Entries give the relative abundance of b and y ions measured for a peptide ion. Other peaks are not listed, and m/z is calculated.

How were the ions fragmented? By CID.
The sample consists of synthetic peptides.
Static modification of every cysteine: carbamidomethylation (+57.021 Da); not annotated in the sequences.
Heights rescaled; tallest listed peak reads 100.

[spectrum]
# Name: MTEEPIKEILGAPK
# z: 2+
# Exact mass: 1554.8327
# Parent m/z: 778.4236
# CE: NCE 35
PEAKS
233.10 2 (b2)
244.17 22 (y2)
315.20 3 (y3)
362.14 2 (b3)
372.22 12 (y4)
428.27 3 (y8^2+)
484.81 3 (y9^2+)
485.31 9 (y5)
491.18 10 (b4)
533.34 20 (y10^2+)
536.27 3 (b9^2+)
598.39 32 (y6)
656.84 2 (b12^2+)
662.38 18 (y12^2+)
701.32 5 (b6)
705.37 1 (b13^2+)
712.90 20 (y13^2+)
727.43 17 (y7)
829.41 3 (b7)
855.53 15 (y8)
958.46 8 (b8)
968.61 6 (y9)
1065.67 100 (y10)
1071.54 8 (b9)
1184.62 9 (b10)
1194.71 9 (y11)
1241.64 5 (b11)
1312.68 42 (b12)
1323.75 8 (y12)
1409.73 2 (b13)
1424.80 1 (y13)

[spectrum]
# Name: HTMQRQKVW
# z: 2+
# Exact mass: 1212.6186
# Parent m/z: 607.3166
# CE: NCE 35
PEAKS
239.11 11 (b2)
304.17 5 (y2)
432.26 2 (y3)
455.74 32 (b7^2+)
488.26 5 (y7^2+)
498.21 7 (b4)
505.27 100 (b8^2+)
538.79 20 (y8^2+)
654.31 5 (b5)
716.42 5 (y5)
782.37 5 (b6)
844.48 7 (y6)
910.47 9 (b7)
975.52 25 (y7)
1076.57 7 (y8)

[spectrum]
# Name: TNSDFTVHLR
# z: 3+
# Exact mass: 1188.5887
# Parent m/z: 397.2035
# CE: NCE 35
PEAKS
213.13 2 (y3^2+)
216.10 12 (b2)
288.20 1 (y2)
313.19 2 (y5^2+)
386.73 19 (y6^2+)
418.16 1 (b4)
425.26 4 (y3)
444.24 7 (y7^2+)
487.76 100 (y8^2+)
524.33 1 (y4)
544.78 15 (y9^2+)
565.23 1 (b5)

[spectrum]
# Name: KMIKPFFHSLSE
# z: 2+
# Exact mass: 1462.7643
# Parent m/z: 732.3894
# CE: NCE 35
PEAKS
235.09 2 (y2)
260.14 2 (b2)
373.23 9 (b3)
435.21 3 (y4)
501.32 15 (b4)
515.29 4 (b8^2+)
546.28 23 (y9^2+)
558.80 18 (b9^2+)
572.27 14 (y5)
598.37 2 (b5)
602.82 11 (y10^2+)
615.35 46 (b10^2+)
658.86 100 (b11^2+)
668.34 22 (y11^2+)
719.34 5 (y6)
745.44 6 (b6)
866.40 2 (y7)
892.51 9 (b7)
963.46 37 (y8)
1029.57 15 (b8)
1091.55 9 (y9)
1116.60 3 (b9)
1204.64 7 (y10)
1229.69 1 (b10)
1316.72 4 (b11)
1335.68 6 (y11)

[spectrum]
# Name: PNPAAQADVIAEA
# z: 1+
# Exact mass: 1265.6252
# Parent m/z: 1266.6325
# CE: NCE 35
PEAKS
579.29 13 (b6)
650.33 9 (b7)
765.35 18 (b8)
816.41 2 (y8)
864.42 41 (b9)
977.51 77 (b10)
1048.54 42 (b11)
1177.58 100 (b12)

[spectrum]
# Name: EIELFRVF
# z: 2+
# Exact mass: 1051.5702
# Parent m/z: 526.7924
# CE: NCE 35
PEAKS
166.09 16 (y1)
243.13 13 (b2)
265.15 15 (y2)
341.21 1 (y5^2+)
372.18 8 (b3)
394.72 5 (b6^2+)
405.73 8 (y6^2+)
421.26 100 (y3)
444.25 22 (b7^2+)
462.27 2 (y7^2+)
485.26 7 (b4)
568.32 90 (y4)
632.33 4 (b5)
681.41 25 (y5)
788.43 7 (b6)
810.45 26 (y6)
887.50 12 (b7)

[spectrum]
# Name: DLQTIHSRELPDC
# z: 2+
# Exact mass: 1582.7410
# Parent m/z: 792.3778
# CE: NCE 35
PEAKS
294.08 4 (y2)
357.18 2 (b3)
391.13 52 (y3)
458.22 5 (b4)
504.21 6 (y4)
507.23 4 (y8^2+)
540.78 6 (b9^2+)
563.77 2 (y9^2+)
571.31 2 (b5)
597.32 18 (b10^2+)
614.29 4 (y10^2+)
633.25 2 (y5)
645.84 12 (b11^2+)
678.32 3 (y11^2+)
703.36 40 (b12^2+)
708.37 14 (b6)
734.86 19 (y12^2+)
876.39 21 (y7)
951.50 5 (b8)
1013.45 43 (y8)
1080.54 13 (b9)
1126.53 6 (y9)
1193.63 100 (b10)
1227.58 8 (y10)
1405.71 4 (b12)

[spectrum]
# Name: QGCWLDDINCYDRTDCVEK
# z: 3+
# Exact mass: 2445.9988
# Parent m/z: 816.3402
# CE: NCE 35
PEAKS
268.13 1 (y4^2+)
346.12 2 (b3)
454.22 8 (y7^2+)
511.73 4 (y8^2+)
535.25 9 (y4)
593.26 3 (y9^2+)
645.28 3 (b5)
650.28 5 (y5)
673.28 9 (y10^2+)
730.30 31 (y11^2+)
751.33 2 (y6)
786.84 25 (y12^2+)
844.36 30 (y13^2+)
901.87 100 (y14^2+)
958.41 36 (y15^2+)
1022.46 1 (y8)
1051.45 29 (y16^2+)
1131.47 13 (y17^2+)
1185.52 1 (y9)
1540.58 1 (b12)

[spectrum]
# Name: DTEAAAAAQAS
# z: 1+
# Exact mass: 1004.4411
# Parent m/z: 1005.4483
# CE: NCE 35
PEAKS
488.20 1 (b5)
559.24 3 (b6)
630.27 14 (b7)
660.33 2 (y8)
701.31 29 (b8)
829.37 21 (b9)
900.41 100 (b10)

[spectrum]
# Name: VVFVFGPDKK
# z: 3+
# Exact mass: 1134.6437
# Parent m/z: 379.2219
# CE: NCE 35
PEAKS
138.11 1 (y2^2+)
199.14 20 (b2)
275.21 3 (y2)
346.21 2 (b3)
395.73 3 (y7^2+)
469.26 100 (y8^2+)
518.79 11 (y9^2+)
691.38 2 (y6)

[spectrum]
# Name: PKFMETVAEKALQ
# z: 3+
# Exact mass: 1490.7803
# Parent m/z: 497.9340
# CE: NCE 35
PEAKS
147.08 4 (y1)
226.15 2 (b2)
260.16 6 (y2)
294.67 2 (y5^2+)
317.16 2 (b5^2+)
330.19 22 (y6^2+)
331.20 2 (y3)
367.68 6 (b6^2+)
379.72 27 (y7^2+)
417.21 42 (b7^2+)
430.25 7 (y8^2+)
452.73 12 (b8^2+)
459.29 13 (y4)
504.26 1 (b4)
517.25 4 (b9^2+)
560.29 1 (y10^2+)
581.30 7 (b10^2+)
588.34 36 (y5)
616.82 8 (b11^2+)
633.31 14 (b5)
659.37 100 (y6)
673.36 75 (b12^2+)
697.87 2 (y12^2+)
734.35 9 (b6)
758.44 8 (y7)
833.42 12 (b7)
1033.50 1 (b9)

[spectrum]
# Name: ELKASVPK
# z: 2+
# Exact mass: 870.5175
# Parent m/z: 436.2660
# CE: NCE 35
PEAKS
244.17 100 (y2)
371.74 100 (y7^2+)
501.30 33 (y5)
629.40 33 (y6)